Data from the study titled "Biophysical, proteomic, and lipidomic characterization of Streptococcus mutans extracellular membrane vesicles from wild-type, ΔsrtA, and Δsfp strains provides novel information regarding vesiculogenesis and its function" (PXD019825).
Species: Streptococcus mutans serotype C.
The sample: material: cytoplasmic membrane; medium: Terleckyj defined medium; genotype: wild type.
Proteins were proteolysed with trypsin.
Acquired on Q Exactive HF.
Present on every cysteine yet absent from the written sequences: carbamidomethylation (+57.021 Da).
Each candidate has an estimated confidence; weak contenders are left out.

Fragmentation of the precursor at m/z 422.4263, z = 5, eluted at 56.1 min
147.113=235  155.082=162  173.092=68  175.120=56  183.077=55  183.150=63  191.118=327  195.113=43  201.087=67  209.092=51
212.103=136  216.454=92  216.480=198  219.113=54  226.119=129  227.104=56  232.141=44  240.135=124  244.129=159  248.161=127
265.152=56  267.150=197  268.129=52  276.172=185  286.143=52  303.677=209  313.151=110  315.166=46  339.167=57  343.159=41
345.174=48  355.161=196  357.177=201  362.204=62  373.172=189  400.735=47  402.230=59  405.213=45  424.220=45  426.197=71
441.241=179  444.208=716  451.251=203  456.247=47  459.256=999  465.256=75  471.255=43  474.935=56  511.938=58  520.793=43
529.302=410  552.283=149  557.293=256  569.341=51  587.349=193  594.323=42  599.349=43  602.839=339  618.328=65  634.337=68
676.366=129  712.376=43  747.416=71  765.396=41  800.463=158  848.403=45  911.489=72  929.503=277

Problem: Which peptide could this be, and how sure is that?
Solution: DKEALEAFFKENVKPNTK (prob. 0.99)

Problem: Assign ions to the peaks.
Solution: 147.113 = y1, 248.161 = y2, 362.204 = y3, 459.256 = y4, 587.349 = y5, 800.463 = y7, 400.735 = y7 2+, 929.503 = y8, 465.256 = y8 2+, 529.302 = y9 2+, 602.839 = y10 2+, 402.230 = y10 3+, 676.366 = y11 2+, 451.251 = y11 3+, 474.935 = y12 3+, 244.129 = b2, 373.172 = b3, 444.208 = b4, 557.293 = b5, 173.092 = y3-NH3 2+, 441.241 = y4-H2O, 569.341 = y5-H2O, 911.489 = y8-H2O, 456.247 = y8-H2O 2+, 520.793 = y9-NH3 2+, 594.323 = y10-NH3 2+, 226.119 = b2-H2O, 227.104 = b2-NH3, 355.161 = b3-H2O, 426.197 = b4-H2O, 345.174 = a3, 183.077 = int. EA-H2O, 191.118 = int. AF-CO, 201.087 = int. EA, 212.103 = int. PN, 219.113 = int. AF, 276.172 = int. FK, 313.151 = int. PNT, 343.159 = int. ENV, 405.213 = int. FKE, 471.255 = int. KENV, 552.283 = int. FFKE

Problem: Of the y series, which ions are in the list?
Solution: y1, y2, y3, y4, y5, y7, y8, y9, y10, y11 and y12.

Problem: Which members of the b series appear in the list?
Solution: b2, b3, b4 and b5.